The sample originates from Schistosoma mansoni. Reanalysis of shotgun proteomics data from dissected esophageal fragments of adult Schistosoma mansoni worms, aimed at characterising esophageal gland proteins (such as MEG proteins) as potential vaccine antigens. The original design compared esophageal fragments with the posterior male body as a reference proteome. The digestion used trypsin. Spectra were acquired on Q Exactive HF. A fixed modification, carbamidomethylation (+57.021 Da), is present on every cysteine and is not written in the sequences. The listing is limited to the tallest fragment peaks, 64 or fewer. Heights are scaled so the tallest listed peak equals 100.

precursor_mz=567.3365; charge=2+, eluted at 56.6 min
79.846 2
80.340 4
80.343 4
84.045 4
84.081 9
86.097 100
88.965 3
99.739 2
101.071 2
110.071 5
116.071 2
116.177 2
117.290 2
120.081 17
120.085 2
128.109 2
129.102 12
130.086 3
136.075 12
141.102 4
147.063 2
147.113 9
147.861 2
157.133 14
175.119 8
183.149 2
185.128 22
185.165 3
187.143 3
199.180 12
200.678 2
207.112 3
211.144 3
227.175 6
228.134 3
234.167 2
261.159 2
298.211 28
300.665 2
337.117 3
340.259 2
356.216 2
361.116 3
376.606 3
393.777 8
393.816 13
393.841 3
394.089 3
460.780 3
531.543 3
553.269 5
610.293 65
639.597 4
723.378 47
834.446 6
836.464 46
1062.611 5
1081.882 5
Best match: ALILIGGYGTR
How sure: near certain
Modifications: none
Precursor error: -1.8 ppm
Bond coverage: 6 of 10
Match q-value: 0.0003
From protein: mannose-1-phosphate guanylyltransferase (A0A3Q0KBC3)
Location: 3-13
Species: Schistosoma mansoni
Matched peaks: 175.119 y1 | 553.269 y5 | 610.293 y6 | 723.378 y7 | 836.464 y8 | 185.128 b2 | 298.211 b3 | 157.133 a2 | 199.180 internal LI-CO | 227.175 internal LI | 228.134 internal IGG | 340.259 internal LIL | 86.097 L/I immonium | 136.075 Y immonium